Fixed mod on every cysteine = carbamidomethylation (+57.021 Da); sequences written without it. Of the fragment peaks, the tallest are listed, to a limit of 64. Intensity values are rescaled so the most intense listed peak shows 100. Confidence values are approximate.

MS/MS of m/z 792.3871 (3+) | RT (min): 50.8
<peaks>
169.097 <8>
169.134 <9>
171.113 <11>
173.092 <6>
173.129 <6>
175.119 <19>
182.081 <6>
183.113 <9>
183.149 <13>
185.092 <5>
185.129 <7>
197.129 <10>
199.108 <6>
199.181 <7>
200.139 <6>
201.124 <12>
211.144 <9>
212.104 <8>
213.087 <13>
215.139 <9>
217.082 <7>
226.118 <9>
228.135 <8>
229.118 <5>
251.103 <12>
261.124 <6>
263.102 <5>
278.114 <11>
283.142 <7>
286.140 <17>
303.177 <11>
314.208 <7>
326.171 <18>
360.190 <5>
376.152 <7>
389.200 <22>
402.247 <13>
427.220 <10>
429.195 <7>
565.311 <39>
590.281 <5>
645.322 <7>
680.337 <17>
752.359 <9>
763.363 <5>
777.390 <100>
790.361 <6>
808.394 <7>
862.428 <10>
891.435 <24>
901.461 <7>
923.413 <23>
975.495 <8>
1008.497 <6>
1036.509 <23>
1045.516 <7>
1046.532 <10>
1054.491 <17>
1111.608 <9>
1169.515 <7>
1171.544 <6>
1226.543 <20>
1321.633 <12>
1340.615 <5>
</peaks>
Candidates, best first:
1. YPVETFADLLGDYNPDYVQR	almost certain, 99%
Modified residues: none
Explained intensity: 70%
Bonds covered: 16 of 19
Source protein: Vitellogenin A (VgA, A0A1L5LBJ0)
Residues: 90-109
Neutral mass: 2374.139 Da
Residues the ladder does not order: Y1-P2, E4-T5, F6-A7
Annotated peaks:
ion	m/z
internal-PV-CO	169.134
internal-LG	171.113
y1	175.119
internal-PD-CO	185.092
internal-PV	197.129
internal-VQ-CO	200.139
internal-VE-CO	201.124
internal-NP	212.104
internal-PD	213.087
internal-VQ	228.135
internal-VE	229.118
b2	261.124
internal-YN	278.114
internal-LGD	286.140
y2	303.177
internal-PVE	326.171
b3	360.190
internal-PDY	376.152
y6++	389.200
y3	402.247
internal-PVET	427.220
y4	565.311
b5	590.281
internal-PVETFA	645.322
y5	680.337
y6	777.390
b7	808.394
y7	891.435
b8	923.413
b9	1036.509
y8	1054.491
y9	1169.515
y10	1226.543
b12	1321.633

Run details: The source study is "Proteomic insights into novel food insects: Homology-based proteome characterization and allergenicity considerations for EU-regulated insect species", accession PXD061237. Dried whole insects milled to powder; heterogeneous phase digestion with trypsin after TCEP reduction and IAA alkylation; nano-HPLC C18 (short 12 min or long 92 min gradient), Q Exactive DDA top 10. Sample details: material: dried whole insect powder. Proteins were proteolysed with trypsin. Note that the instrument was Q Exactive HF.